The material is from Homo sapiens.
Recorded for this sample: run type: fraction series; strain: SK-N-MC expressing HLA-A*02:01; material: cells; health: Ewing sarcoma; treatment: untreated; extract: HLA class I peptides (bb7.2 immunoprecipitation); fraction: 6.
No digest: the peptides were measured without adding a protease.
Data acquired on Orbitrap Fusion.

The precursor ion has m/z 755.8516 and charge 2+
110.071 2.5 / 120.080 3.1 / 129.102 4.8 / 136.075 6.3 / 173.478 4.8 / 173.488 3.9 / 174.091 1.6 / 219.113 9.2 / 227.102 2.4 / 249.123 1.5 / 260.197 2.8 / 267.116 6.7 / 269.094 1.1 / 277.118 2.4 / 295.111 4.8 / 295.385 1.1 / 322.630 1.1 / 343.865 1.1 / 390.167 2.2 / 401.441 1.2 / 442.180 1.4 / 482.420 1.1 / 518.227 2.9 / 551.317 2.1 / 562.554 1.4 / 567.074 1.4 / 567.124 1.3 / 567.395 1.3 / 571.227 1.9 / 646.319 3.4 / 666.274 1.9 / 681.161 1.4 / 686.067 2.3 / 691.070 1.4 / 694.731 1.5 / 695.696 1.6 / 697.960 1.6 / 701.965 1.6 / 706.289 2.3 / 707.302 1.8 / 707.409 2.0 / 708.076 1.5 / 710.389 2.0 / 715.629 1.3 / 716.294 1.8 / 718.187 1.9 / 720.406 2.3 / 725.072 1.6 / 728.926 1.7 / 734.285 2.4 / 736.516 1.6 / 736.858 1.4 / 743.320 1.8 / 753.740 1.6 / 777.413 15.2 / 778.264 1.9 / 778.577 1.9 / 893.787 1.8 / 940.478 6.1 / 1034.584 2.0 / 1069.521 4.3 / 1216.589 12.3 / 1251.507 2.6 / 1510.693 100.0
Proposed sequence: YMFEYPEYQKI
Est. probability: 0.99
Modifications: none | Chemical formula: C73H99N13O20S | Theoretical neutral mass: 1509.6850 Da | Intensity explained: 67% | Bonds covered: 6 of 10 | Protein match: GPI inositol-deacylase (PGAP1, Q75T13) | Protein positions: 41-51 | Order not fixed by the main ion series: Y1-M2, P6-E7, Y8-Q9, K10-I11
Peaks accounted for: immonium F = 120.080 | immonium Y = 136.075 | y2 = 260.197 | a2 = 267.116 | b2 = 295.111 | int EYP = 390.167 | b3 = 442.180 | int PEYQ = 518.227 | y4 = 551.317 | b4 = 571.227 | int PEYQK = 646.319 | a5 = 706.289 | b5 = 734.285 | y6 = 777.413 | y7 = 940.478 | y8 = 1069.521 | y9 = 1216.589 | b9 = 1251.507 | parent = 1510.693